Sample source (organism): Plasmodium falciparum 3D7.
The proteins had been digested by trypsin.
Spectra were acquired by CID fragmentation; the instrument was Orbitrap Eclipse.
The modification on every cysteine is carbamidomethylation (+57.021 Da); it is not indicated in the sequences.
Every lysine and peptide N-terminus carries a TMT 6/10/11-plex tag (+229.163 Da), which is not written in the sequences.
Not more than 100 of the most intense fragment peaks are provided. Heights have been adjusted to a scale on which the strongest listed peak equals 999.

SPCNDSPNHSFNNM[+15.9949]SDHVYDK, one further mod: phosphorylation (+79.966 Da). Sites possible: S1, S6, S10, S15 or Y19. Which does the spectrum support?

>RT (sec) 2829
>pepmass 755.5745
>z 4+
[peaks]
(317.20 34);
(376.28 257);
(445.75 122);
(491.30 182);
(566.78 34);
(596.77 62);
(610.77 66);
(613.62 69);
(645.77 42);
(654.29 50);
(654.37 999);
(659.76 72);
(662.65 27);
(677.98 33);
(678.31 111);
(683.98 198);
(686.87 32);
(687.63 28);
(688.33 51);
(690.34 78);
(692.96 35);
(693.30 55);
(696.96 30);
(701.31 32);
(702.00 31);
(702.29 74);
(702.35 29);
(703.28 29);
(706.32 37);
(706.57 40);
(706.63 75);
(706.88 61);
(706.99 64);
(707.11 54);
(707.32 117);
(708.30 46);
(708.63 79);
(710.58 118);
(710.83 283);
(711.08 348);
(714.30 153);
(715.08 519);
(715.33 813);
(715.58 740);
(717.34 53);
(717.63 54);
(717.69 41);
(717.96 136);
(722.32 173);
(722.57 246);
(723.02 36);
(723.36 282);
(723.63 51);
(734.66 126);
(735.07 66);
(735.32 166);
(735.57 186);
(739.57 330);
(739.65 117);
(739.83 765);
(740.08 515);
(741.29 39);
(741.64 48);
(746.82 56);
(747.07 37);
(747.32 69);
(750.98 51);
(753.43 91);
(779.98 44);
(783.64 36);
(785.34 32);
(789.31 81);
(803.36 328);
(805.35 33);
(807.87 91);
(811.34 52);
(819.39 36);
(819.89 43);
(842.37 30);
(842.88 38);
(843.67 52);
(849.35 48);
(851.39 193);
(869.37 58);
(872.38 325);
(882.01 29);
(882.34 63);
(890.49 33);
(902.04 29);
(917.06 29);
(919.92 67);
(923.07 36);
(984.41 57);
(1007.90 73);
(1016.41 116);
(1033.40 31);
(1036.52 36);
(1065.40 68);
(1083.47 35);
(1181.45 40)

Supporting ion data: b9^2 at 659.76, y15^3 at 683.98 and y12^2 at 851.39. Fit: S6, not S10. S6 fits b4 at 688.33, y16^3 at 739.65 and b5 at 803.36; the alternative, S1, fails to. Supporting ion data: y15^3 at 683.98, y11^2 at 807.87 and y12^2 at 851.39. Fit: S6, not S15. Modification site S6, peptide SPCNDS[+79.9663]PNHSFNNM[+15.9949]SDHVYDK.

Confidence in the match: very high, 99%
Fragment matches: 654.37 y3, 739.83 parent-64^4 M+1, 740.08 parent-64^4 M+2, 739.57 parent-64^4, 803.36 b5, 872.38 b6-98, 376.28 y1, 683.98 y15^3, 851.39 y12^2, 491.30 y2, 445.75 y5^2, 739.65 y16^3, 1016.41 b16-98^2, 753.43 y4, 807.87 y11^2, 789.31 b18^3, 659.76 b9^2, 613.62 y13^3, 1065.40 b16^2, 919.92 y13^2, 610.77 b9-98^2, 882.34 b13-17^2, 843.67 b19^3, 688.33 b4, 654.29 b10-98^2, 819.89 y12-64^2 M+1, 1181.45 b8, 842.88 y12-17^2, 819.39 y12-64^2, 1083.47 b8-98, 317.20 b1, 890.49 y5, 785.34 b5-18, 882.01 b20^3